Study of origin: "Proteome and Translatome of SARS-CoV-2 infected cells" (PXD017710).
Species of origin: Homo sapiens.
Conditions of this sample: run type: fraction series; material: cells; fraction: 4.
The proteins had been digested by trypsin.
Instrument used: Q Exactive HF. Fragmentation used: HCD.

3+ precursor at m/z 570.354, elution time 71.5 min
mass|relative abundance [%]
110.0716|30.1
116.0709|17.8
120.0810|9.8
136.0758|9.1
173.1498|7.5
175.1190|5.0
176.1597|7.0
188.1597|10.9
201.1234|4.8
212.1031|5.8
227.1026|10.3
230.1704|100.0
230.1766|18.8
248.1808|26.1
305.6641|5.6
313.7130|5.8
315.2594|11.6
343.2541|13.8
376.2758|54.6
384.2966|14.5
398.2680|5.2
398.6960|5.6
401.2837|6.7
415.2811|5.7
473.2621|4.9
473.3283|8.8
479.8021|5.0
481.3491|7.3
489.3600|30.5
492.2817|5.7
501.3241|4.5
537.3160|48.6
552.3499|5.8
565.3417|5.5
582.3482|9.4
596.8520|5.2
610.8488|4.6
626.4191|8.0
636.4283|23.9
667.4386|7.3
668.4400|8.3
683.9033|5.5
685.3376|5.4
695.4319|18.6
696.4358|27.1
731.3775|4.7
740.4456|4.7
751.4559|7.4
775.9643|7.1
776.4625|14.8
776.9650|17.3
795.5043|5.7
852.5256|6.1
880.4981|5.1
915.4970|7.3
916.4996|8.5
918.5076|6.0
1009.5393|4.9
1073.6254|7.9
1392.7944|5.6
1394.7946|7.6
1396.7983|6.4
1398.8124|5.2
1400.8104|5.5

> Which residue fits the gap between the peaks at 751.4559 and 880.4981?
With a residue mass of 129.0426, glutamate (E) matches the gap of 129.0422.

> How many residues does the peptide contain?
Peptide length = 8 residues.

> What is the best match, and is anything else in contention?
  (tmt)-IK(tmt)EEDFLK(tmt) (99%)

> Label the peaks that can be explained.
- y1, 376.2758
- y2, 489.3600
- y3, 636.4283
- y4, 751.4559
- y5, 880.4981
- y6, 1009.5393
- y7²⁺, 683.9033
- b1, 343.2541
- b3²⁺, 415.2811
- b4²⁺, 479.8021
- b5, 1073.6254
- b5²⁺, 537.3160
- b6²⁺, 610.8488
- a1, 315.2594
- internal K(tmt)EED, 731.3775
- immonium F, 120.0810
- tag ion, 230.1704

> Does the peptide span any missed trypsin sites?
The peptide has 1, after K2.

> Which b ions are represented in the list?
b1, b3, b4, b5 and b6.

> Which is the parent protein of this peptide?
tRNA pseudouridine synthase Pus10 (PUS10, Q3MIT2), residues 256 to 263.

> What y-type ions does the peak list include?
y1, y2, y3, y4, y5, y6 and y7.